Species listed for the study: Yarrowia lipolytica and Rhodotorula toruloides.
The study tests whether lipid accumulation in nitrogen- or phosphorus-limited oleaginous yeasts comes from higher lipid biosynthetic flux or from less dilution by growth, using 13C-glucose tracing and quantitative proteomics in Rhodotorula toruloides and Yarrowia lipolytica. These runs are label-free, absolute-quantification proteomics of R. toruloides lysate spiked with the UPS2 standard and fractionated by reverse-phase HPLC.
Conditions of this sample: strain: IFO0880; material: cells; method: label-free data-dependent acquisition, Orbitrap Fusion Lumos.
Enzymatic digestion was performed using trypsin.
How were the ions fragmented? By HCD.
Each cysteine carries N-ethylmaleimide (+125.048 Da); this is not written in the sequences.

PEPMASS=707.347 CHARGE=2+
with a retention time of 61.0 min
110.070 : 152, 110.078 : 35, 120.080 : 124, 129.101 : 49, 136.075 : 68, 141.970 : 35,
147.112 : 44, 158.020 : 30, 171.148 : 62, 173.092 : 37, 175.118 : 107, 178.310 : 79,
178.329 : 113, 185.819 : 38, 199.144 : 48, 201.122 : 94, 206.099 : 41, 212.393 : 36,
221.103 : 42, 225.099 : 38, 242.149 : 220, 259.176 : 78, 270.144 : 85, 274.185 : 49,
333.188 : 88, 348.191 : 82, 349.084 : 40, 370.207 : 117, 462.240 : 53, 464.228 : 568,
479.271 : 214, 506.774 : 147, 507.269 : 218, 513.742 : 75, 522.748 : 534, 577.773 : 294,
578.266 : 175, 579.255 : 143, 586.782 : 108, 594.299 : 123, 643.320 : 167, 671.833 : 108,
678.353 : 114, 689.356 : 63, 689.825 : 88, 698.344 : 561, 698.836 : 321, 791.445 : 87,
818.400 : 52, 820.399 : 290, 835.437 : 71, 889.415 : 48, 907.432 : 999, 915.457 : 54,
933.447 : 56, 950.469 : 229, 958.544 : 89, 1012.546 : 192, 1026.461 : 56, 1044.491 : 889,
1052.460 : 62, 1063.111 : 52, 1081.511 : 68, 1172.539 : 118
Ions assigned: {"907.432": "y8", "1044.491": "y9", "464.228": "y4", "698.344": "precursor-H2O 2+", "522.748": "y9 2+", "698.836": "precursor-NH3 2+", "577.773": "y10-H2O 2+", "820.399": "y7", "950.469": "b9", "242.149": "b3", "507.269": "b5", "479.271": "a5", "578.266": "y10-NH3 2+", "643.320": "y11 2+", "110.070": "imm H", "579.255": "y5", "594.299": "b6", "1172.539": "y10", "370.207": "b4", "586.782": "y10 2+", "671.833": "y12 2+", "175.118": "y1", "201.122": "int SL", "333.188": "y3", "513.742": "y9-H2O 2+", "835.437": "b8", "1081.511": "b10", "933.447": "b9-NH3", "889.415": "y8-H2O", "225.099": "int HS"}
Rank 1: AGLQHSLQDMGTR
P(correct): 0.99
Monoisotopic mass: 1412.6830 Da; Intensity explained: 76%; Bond coverage: 10 of 12; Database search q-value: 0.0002; Neutral mass: 1412.679 Da; Termini: one end was not made by the enzyme; Order not fixed by the main ion series: L7-Q8, G11-T12